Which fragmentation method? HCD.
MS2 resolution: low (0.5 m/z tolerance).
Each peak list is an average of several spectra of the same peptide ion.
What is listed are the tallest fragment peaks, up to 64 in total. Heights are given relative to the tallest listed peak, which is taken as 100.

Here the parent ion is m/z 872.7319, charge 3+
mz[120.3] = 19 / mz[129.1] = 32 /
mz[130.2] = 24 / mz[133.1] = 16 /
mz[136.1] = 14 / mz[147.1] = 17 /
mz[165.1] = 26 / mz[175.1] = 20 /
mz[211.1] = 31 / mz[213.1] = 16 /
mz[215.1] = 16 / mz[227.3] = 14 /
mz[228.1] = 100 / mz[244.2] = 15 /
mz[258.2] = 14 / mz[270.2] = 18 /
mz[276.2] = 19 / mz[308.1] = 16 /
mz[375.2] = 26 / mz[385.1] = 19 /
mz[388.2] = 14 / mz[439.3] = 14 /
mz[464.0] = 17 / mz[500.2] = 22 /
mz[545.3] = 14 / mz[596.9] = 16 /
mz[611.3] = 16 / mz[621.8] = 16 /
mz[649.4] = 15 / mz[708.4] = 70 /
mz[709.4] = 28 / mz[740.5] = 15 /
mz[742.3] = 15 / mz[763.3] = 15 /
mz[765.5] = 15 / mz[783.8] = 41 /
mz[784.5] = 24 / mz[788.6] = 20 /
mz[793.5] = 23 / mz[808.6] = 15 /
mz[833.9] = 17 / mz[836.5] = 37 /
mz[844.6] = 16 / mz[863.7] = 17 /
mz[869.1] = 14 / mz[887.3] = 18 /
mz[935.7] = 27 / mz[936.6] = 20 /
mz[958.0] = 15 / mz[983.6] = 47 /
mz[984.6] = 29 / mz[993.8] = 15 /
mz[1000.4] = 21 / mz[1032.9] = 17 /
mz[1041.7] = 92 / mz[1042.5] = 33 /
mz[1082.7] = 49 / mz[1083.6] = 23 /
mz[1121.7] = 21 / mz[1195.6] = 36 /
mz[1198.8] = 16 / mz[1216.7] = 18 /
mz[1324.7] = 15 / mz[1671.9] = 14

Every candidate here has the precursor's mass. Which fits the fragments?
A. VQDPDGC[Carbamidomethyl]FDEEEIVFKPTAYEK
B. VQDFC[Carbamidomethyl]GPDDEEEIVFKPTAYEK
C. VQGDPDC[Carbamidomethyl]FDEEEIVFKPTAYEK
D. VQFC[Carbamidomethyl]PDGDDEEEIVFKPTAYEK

D
The counts of b and y ions that match are 11 for A, 11 for B, 11 for C and 15 for D.

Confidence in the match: very strong
Explained peaks: y1 at 147.1, y2 at 276.2, y3 at 439.3, y5 at 611.3, y6 at 708.4, y7 at 836.5, y8 at 983.6, y9 at 1082.7, y11 at 1324.7, y16^2 at 935.7, y18^2 at 1041.7, y19^2 at 1121.7, b2 at 228.1, b3 at 375.2, y1-18 at 129.1, y2-18 at 258.2, b2-17 at 211.1, b14-18^2 at 808.6, imm F at 120.3, imm Y at 136.1, y6 isotope at 709.4, y8 isotope at 984.6, y9 isotope at 1083.6